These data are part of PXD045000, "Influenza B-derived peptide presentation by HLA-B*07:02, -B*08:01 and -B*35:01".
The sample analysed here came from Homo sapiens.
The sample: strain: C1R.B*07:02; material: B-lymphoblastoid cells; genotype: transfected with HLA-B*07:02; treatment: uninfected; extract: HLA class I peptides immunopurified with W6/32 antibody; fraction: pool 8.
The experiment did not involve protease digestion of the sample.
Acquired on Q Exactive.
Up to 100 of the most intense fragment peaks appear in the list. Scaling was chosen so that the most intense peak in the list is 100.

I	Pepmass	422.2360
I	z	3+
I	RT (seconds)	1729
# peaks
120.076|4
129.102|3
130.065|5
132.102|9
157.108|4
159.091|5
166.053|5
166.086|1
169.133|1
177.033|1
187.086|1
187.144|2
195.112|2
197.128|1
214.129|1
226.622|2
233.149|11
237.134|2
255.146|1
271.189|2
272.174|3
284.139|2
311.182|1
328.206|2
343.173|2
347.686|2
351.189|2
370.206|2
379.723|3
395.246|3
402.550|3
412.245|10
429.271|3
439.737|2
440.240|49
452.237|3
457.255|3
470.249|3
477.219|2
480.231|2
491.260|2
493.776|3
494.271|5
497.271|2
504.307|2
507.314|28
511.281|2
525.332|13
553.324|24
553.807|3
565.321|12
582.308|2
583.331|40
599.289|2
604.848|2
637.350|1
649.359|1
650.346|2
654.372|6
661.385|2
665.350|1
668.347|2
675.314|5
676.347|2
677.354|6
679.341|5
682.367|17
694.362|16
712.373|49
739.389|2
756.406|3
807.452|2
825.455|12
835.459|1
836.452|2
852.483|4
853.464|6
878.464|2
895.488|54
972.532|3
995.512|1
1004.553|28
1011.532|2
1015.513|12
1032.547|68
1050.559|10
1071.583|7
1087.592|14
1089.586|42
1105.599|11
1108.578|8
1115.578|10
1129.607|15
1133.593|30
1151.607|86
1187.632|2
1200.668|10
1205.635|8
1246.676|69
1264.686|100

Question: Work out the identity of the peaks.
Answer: {"132.102": "y1", "233.149": "y2", "370.206": "y3", "583.331": "y5", "712.373": "y6", "825.455": "y7", "1011.532": "y8", "1108.578": "y9", "440.240": "b3", "553.324": "b4", "682.367": "b5", "739.389": "b6", "895.488": "b7", "1032.547": "b8", "1133.593": "b9", "255.146": "y4-NH3++", "565.321": "y5-H2O", "694.362": "y6-H2O", "347.686": "y6-H2O++", "807.452": "y7-H2O", "497.271": "y8-H2O++", "237.134": "b2-NH3", "878.464": "b7-NH3", "439.737": "b7-NH3++", "1015.513": "b8-NH3", "1115.578": "b9-H2O", "412.245": "a3", "525.332": "a4", "654.372": "a5", "1004.553": "a8", "1105.599": "a9", "1264.686": "parent", "214.129": "internal GR", "284.139": "internal PW", "343.173": "internal EGR", "351.189": "internal GRH", "452.237": "internal GRHT", "480.231": "internal EGRH", "159.091": "immonium W"}

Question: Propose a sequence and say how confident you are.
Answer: RPWLEGRHTL
Assignment confidence: confident, 99%
Not ruled out: none

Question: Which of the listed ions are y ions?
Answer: y1, y2, y3, y5, y6, y7, y8 and y9.

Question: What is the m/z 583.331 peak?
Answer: It is y5 at m/z 583.331: the last 5 residues (GRHTL), charge 1+.

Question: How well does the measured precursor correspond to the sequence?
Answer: Calculated m/z: 422.2352; error: +2.0 ppm.

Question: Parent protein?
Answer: Translation initiation factor eIF2B subunit delta (EIF2B4, Q9UI10), residues 364 to 373.